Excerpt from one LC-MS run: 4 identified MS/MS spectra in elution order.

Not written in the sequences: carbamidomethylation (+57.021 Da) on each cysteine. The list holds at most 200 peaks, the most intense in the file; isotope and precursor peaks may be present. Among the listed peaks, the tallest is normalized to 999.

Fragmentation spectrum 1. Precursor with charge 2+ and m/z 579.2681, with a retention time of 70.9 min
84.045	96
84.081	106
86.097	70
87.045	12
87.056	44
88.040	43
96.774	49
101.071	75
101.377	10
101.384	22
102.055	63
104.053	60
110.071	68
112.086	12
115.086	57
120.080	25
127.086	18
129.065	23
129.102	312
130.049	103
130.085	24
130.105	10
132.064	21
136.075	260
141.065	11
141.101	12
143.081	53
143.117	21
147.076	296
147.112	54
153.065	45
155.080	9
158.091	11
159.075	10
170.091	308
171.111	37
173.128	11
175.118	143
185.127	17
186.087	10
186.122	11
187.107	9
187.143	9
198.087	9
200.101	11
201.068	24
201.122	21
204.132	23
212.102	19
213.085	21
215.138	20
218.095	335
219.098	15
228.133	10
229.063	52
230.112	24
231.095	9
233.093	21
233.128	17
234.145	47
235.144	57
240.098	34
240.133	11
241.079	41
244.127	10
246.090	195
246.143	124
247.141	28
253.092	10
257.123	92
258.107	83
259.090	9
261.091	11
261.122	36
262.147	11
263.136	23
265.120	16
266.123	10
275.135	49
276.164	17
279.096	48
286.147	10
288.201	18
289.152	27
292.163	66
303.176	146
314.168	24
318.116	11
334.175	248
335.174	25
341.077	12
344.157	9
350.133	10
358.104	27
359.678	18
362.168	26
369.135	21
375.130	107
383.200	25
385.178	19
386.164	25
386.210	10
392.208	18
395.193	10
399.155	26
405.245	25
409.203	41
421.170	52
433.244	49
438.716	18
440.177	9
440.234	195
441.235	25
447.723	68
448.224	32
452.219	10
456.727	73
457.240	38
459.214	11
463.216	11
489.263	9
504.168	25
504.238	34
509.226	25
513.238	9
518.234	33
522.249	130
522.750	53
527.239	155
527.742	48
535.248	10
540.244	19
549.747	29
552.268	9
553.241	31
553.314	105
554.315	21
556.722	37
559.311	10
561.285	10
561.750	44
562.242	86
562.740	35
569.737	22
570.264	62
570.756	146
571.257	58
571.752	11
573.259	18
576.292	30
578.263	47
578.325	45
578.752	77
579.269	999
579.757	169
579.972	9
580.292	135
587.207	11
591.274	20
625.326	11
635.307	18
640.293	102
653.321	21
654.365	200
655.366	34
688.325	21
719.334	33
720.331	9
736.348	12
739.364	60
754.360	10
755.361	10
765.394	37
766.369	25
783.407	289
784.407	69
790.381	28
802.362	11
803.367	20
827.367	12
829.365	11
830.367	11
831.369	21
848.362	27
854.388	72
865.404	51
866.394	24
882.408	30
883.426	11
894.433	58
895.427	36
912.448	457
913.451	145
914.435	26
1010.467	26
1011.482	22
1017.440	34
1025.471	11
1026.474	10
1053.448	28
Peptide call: NMEETLHQR, 99%
Matched intensity: 47% | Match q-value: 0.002
Marked peaks: {"579.269": "prec 2+", "912.448": "y7", "218.095": "a2", "783.407": "y6", "654.365": "y5", "440.234": "y3", "246.090": "b2", "303.176": "y2", "570.756": "prec-NH3 2+", "913.451": "y7 iso1", "175.118": "y1", "522.249": "y8 2+", "375.130": "b3", "553.314": "y4", "84.045": "immonium E-H2O", "101.071": "immonium Q", "456.727": "y7 2+", "86.097": "immonium L/I", "784.407": "y6 iso1", "447.723": "y7-H2O 2+", "110.071": "immonium H", "102.055": "immonium E", "570.264": "prec-H2O 2+", "104.053": "immonium M", "571.257": "prec-NH3 2+ iso1", "894.433": "y7-H2O", "522.750": "y8 2+ iso1", "229.063": "b2-NH3", "87.056": "a1", "241.079": "EE-H2O internal", "765.394": "y6-H2O", "655.366": "y5 iso1", "448.224": "y7-H2O 2+ iso1", "358.104": "b3-NH3", "441.235": "y3 iso1", "383.200": "y6-H2O 2+", "504.168": "b4", "233.093": "ME-CO internal", "554.315": "y4 iso1", "213.085": "ET-H2O internal", "215.138": "TL internal", "392.208": "y6 2+", "219.098": "a2 iso1", "112.086": "immonium R-NH3", "1025.471": "y8-H2O", "261.091": "ME internal", "587.207": "b5-H2O", "158.091": "y1-NH3", "286.147": "y2-NH3", "266.123": "HQ internal", "1026.474": "y8-H2O iso1", "513.238": "y8-H2O 2+", "187.143": "TL-CO internal", "231.095": "ET internal", "259.090": "EE internal"}

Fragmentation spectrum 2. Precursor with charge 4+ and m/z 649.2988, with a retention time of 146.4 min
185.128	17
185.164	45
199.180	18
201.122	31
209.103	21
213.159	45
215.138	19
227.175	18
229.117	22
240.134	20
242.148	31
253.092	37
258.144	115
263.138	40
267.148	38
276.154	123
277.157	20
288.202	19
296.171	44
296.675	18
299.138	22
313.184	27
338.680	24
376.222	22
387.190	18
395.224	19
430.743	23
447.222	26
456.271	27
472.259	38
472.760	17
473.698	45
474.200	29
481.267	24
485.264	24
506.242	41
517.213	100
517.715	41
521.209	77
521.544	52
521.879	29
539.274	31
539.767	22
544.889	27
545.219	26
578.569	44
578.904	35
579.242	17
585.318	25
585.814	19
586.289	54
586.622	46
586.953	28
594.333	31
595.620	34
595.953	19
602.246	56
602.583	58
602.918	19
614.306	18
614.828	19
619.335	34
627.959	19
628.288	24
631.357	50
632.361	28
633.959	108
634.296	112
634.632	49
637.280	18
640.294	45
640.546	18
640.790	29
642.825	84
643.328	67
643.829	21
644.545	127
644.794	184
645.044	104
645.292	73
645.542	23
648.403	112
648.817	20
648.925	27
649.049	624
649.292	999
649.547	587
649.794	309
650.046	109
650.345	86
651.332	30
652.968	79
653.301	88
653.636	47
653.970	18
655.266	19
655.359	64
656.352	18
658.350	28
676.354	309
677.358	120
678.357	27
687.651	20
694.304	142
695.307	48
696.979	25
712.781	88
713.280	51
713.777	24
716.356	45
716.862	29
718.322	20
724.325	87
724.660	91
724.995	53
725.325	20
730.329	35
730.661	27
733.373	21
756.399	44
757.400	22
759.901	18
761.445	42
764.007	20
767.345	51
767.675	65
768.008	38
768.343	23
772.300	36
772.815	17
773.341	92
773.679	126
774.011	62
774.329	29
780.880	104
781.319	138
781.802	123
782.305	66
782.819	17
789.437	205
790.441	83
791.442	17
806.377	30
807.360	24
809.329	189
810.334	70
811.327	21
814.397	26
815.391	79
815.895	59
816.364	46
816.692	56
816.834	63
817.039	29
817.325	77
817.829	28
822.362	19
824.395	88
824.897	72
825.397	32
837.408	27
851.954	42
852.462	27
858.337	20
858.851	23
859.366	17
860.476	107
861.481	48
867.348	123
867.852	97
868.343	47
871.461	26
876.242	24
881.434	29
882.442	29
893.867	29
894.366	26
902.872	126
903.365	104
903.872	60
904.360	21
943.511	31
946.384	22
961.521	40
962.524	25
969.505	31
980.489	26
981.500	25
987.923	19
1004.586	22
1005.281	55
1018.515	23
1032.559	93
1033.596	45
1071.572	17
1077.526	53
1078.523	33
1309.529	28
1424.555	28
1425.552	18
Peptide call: RIWYGIATAHDFESHDGMTEEK via the M+1 peak, 99%
Matched intensity: 56% | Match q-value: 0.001
Marked peaks: {"649.049": "prec 4+", "676.354": "b5", "789.437": "b6", "809.329": "y7", "644.794": "prec-NH3 4+", "694.304": "y6", "781.319": "y13 2+", "644.545": "prec-H2O 4+", "773.679": "b20 3+ iso1", "902.872": "y16 2+", "276.154": "y2", "867.348": "y15 2+", "677.358": "b5 iso1", "258.144": "y2-H2O", "634.296": "b16 3+ iso1", "633.959": "b16 3+", "860.476": "b7", "780.880": "b13 2+", "645.044": "prec-NH3 4+ iso1", "517.213": "y9 2+", "867.852": "y15 2+ iso1", "1032.559": "b9", "773.341": "b20 3+", "712.781": "y12 2+", "824.395": "b14 2+", "653.301": "b17 3+ iso1", "642.825": "b11 2+", "790.441": "b6 iso1", "815.391": "b14-H2O 2+", "652.968": "b17 3+", "521.209": "y13 3+", "645.292": "prec-NH3 4+ iso2", "824.897": "b14 2+ iso1", "810.334": "y7 iso1", "643.328": "b11 2+ iso1", "816.834": "y14 2+", "774.011": "b20 3+ iso2", "815.895": "b14-H2O 2+ iso1", "602.583": "y16 3+ iso1", "816.692": "b21 3+ iso1", "602.246": "y16 3+", "521.544": "y13 3+ iso1", "713.280": "y12 2+ iso1", "634.632": "b16 3+ iso2", "861.481": "b7 iso1", "695.307": "y6 iso1", "653.636": "b17 3+ iso2", "816.364": "b21 3+", "473.698": "y8 2+", "716.356": "b12 2+", "578.569": "y15 3+", "761.445": "a6", "517.715": "y9 2+ iso1", "506.242": "y4", "961.521": "b8", "472.259": "b8-H2O 2+", "253.092": "HD internal", "772.300": "y13-H2O 2+", "578.904": "y15 3+ iso1", "730.329": "b19 3+", "619.335": "b4", "595.620": "b15 3+", "825.397": "b14 2+ iso2", "242.148": "GIA internal", "943.511": "b8-H2O", "474.200": "y8 2+ iso1", "521.879": "y13 3+ iso2", "716.862": "b12 2+ iso1", "893.867": "y16-H2O 2+", "658.350": "b5-H2O", "1309.529": "y11", "1424.555": "y12", "544.889": "y14 3+", "730.661": "b19 3+ iso1", "678.357": "b5 iso2", "456.271": "b3", "894.366": "y16-H2O 2+ iso1", "545.219": "y14 3+ iso1", "962.524": "b8 iso1", "585.318": "b10 2+", "338.680": "b5 2+", "713.777": "y12 2+ iso2", "481.267": "b8 2+", "645.542": "prec-NH3 4+ iso3", "430.743": "b7 2+", "946.384": "y8", "643.829": "b11 2+ iso2", "209.103": "AH internal", "277.157": "y2 iso1", "602.918": "y16 3+ iso2", "595.953": "b15 3+ iso1", "655.266": "y11 2+", "395.224": "b6 2+", "987.923": "y18 2+", "585.814": "b10 2+ iso1", "1425.552": "y12 iso1", "653.970": "b17 3+ iso3", "637.280": "y5", "387.190": "y3-H2O", "185.128": "IA internal", "579.242": "y15 3+ iso2", "472.760": "b8-H2O 2+ iso1", "791.442": "b6 iso2"}

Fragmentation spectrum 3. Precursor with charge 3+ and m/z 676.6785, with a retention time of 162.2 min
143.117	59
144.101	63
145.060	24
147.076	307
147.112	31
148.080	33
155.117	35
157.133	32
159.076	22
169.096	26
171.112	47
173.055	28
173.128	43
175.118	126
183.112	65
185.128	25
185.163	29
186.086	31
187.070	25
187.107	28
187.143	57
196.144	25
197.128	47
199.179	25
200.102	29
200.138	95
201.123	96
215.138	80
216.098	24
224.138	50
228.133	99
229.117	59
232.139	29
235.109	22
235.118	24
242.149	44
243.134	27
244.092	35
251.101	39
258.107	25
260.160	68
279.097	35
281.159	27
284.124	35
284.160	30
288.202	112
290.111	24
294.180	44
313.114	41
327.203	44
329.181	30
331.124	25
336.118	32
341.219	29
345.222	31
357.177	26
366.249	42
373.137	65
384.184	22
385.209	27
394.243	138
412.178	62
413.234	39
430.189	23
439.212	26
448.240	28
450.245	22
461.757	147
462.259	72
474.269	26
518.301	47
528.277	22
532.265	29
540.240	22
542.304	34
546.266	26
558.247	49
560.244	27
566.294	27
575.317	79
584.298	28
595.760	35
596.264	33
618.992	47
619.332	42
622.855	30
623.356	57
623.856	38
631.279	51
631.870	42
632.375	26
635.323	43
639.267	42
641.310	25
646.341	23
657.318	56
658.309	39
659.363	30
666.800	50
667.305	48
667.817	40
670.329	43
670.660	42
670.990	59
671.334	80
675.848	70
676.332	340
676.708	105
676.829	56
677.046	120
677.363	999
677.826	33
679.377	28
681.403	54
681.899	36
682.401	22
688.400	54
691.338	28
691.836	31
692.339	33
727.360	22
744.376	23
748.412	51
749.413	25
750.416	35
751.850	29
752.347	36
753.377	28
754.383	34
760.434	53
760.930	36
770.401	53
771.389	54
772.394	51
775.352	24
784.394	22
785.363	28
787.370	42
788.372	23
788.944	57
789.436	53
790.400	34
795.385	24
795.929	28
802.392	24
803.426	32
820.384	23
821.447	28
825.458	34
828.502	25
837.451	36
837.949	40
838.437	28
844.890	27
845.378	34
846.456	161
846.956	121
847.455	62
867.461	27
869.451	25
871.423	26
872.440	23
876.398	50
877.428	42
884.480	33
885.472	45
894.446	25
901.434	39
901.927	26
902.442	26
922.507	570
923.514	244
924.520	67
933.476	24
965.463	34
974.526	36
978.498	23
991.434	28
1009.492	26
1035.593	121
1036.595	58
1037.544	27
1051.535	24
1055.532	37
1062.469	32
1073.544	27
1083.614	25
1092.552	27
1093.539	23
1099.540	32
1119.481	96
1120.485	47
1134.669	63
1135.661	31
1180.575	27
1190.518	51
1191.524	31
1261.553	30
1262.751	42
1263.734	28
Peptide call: GDYN[+0.9840]GGTVQVIPHITGEIR via the M+1 peak, 90%
Matched intensity: 29%
Marked peaks: {"922.507": "y8", "923.514": "y8 iso1", "846.456": "y16 2+", "461.757": "y8 2+", "175.118": "y1", "846.956": "y16 2+ iso1", "1035.593": "y9", "288.202": "y2", "575.317": "y5", "462.259": "y8 2+ iso1", "924.520": "y8 iso2", "1134.669": "y10", "847.455": "y16 2+ iso2", "1036.595": "y9 iso1", "623.356": "y11-NH3 2+", "788.944": "y15 2+", "681.403": "y12 2+", "688.400": "y6", "760.434": "y14 2+", "618.992": "y17 3+", "518.301": "y9 2+", "327.203": "VQV internal", "670.329": "b13 2+", "619.332": "y17 3+ iso1", "631.870": "y11 2+", "837.949": "y16-H2O 2+ iso1", "413.234": "y7 2+", "623.856": "y11-NH3 2+ iso1", "681.899": "y12 2+ iso1", "837.451": "y16-H2O 2+", "760.930": "y14 2+ iso1", "825.458": "y7", "336.118": "b3", "329.181": "TVQ internal", "622.855": "y11-H2O 2+", "341.219": "QVI internal", "173.055": "b2", "474.269": "y4", "632.375": "y11 2+ iso1", "331.124": "N[+0.9840]GGT internal", "216.098": "GGT internal", "145.060": "a2", "682.401": "y12 2+ iso2"}

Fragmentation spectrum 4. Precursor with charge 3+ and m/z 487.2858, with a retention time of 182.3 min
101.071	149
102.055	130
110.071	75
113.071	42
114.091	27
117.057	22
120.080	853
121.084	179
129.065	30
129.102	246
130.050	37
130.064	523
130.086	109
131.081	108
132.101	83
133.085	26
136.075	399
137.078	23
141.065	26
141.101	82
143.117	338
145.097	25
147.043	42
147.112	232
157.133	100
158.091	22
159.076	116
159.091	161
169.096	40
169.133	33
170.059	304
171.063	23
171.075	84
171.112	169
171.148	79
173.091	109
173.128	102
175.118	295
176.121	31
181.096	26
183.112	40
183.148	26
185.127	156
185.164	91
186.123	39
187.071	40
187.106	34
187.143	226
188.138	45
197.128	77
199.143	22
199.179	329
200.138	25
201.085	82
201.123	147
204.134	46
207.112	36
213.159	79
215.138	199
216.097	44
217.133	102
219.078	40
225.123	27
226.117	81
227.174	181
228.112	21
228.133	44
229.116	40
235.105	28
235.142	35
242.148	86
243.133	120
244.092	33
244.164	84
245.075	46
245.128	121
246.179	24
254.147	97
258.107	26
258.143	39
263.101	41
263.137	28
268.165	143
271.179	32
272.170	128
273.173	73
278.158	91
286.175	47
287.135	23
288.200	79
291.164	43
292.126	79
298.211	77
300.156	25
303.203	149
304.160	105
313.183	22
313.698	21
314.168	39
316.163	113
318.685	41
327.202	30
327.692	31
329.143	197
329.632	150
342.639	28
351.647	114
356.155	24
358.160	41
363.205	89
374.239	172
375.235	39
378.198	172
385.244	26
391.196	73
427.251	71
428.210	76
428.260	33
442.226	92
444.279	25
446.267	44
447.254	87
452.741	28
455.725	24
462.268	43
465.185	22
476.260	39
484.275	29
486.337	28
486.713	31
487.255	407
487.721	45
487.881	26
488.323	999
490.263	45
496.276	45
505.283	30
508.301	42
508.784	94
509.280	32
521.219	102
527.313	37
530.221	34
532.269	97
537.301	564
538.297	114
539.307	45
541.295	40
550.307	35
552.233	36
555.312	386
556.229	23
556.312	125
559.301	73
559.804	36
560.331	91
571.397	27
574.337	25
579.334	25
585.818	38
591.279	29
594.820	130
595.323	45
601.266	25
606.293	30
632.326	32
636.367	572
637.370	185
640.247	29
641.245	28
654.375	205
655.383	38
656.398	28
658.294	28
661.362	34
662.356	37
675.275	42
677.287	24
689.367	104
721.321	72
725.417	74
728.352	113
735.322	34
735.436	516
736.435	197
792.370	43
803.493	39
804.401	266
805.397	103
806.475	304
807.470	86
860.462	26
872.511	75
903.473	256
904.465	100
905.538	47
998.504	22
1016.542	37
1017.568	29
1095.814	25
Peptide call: ILAEQVAVVYAGVK, 99%
Matched intensity: 32% | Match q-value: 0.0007
Marked peaks: {"636.367": "y6", "537.301": "y5", "735.436": "y7", "136.075": "immonium Y", "555.312": "b5", "199.179": "a2", "806.475": "y8", "129.102": "y1-H2O", "147.112": "y1", "654.375": "b6", "736.435": "y7 iso1", "329.143": "AEQ internal", "637.370": "y6 iso1", "227.174": "b2", "374.239": "y4", "303.203": "y3", "101.071": "immonium Q", "102.055": "immonium E", "556.312": "b5 iso1", "130.086": "y1-NH3", "508.784": "y10-NH3 2+", "442.226": "LAEQ internal", "292.126": "YAG internal", "298.211": "b3", "428.210": "AEQV internal", "725.417": "b7", "391.196": "VYAG internal", "427.251": "b4", "905.538": "y9", "286.175": "y3-NH3", "228.133": "AGV internal", "318.685": "y6 2+", "314.168": "LAE internal", "655.383": "b6 iso1", "527.313": "a5", "509.280": "y10-NH3 2+ iso1", "246.179": "y2", "137.078": "immonium Y iso1"}

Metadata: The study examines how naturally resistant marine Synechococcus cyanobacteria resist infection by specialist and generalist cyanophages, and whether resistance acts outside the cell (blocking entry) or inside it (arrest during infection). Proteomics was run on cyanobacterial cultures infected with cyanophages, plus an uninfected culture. Experimental condition: organism: Synechococcus; treatment: cyanophage infection. Protein digestion was performed with trypsin. How were the spectra acquired? On Q Exactive, using HCD.